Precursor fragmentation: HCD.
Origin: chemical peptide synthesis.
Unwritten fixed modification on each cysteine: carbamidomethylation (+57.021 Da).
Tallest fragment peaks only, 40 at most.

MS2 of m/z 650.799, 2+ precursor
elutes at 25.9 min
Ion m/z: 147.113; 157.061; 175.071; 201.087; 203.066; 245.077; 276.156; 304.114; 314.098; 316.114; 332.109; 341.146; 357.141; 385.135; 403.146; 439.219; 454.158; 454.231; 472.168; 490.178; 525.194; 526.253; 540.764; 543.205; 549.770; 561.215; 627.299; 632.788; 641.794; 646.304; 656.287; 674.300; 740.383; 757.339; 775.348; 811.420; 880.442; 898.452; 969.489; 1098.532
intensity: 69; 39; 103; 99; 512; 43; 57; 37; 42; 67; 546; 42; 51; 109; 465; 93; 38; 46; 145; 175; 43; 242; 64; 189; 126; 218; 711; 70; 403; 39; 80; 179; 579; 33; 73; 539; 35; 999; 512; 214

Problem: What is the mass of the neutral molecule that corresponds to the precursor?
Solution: It comes to 1299.583 Da, via (m/z − 1.00728) × 2.

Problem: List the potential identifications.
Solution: SDEASAITSYEK
Probability correct: 99%

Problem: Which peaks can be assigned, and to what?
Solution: 147.11 -> y1+ | 175.07 -> a2+ | 201.09 -> EA internal | 203.07 -> b2+ | 245.08 -> DE internal | 276.16 -> y2+ | 304.11 -> a3+ | 314.10 -> b3-H2O+ | 316.11 -> DEA internal | 332.11 -> b3+ | 385.14 -> b4-H2O+ | 403.15 -> b4+ | 439.22 -> y3+ | 472.17 -> b5-H2O+ | 490.18 -> b5+ | 526.25 -> y4+ | 540.76 -> y10-H2O++ | 543.21 -> b6-H2O+ | 549.77 -> y10++ | 561.22 -> b6+ | 627.30 -> y5+ | 641.79 -> prec-H2O++ | 646.30 -> a7+ | 656.29 -> b7-H2O+ | 674.30 -> b7+ | 740.38 -> y6+ | 757.34 -> b8-H2O+ | 775.35 -> b8+ | 811.42 -> y7+ | 880.44 -> y8-H2O+ | 898.45 -> y8+ | 969.49 -> y9+ | 1098.53 -> y10+

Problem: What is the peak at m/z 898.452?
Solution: m/z 898.452 is identified as y8+, representing the last 8 residues (SAITSYEK), charge 1+.

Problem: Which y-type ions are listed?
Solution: y1, y2, y3, y4, y5, y6, y7, y8, y9 and y10.

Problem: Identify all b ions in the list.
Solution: b2, b3, b4, b5, b6, b7 and b8.